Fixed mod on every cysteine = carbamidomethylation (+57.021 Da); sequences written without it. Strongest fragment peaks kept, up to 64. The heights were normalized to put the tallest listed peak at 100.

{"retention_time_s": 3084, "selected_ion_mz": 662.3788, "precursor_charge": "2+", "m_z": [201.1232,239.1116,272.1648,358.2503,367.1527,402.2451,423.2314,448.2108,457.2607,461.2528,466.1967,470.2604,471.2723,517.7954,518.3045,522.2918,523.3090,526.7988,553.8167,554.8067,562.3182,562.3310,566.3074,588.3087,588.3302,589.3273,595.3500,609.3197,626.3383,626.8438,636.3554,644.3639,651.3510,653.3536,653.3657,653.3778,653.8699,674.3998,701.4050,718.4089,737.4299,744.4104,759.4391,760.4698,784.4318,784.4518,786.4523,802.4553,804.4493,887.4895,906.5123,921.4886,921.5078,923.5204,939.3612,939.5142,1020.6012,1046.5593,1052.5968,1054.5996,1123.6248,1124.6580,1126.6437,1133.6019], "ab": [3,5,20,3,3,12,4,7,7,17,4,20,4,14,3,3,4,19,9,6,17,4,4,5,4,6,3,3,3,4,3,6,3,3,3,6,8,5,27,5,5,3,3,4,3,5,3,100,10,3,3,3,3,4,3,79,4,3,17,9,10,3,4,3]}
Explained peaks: y3 402.2451; y4 588.3302; y5 701.4050; y6 802.4553; y7 939.5142; y7^2+ 470.2604; y8 1052.5968; y8^2+ 526.7988; y9 1123.6248; y9^2+ 562.3182; b2 201.1232; b3 272.1648; y6-H2O 784.4518; y7-H2O 921.5078; y7-H2O^2+ 461.2528; y8-H2O^2+ 517.7954; y9-NH3^2+ 553.8167; precursor-H2O^2+ 653.3778; precursor-NH3^2+ 653.8699; internal-HT 239.1116; internal-AIHT 423.2314
Suggested sequence: TVAIHTLWNIR (confidence 99%)
Molecular formula: C61H98N18O15 | Bonds covered: 7 of 10 | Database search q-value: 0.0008 | Measured neutral mass: 1322.743 Da | Order taken from the database: T1-V2, N9-R11

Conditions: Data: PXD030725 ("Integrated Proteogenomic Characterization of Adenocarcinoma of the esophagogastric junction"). Sample source (organism): Homo sapiens. Sample conditions: material: esophagogastric junction tissue. Digest: trypsin. Instrument | autoflex.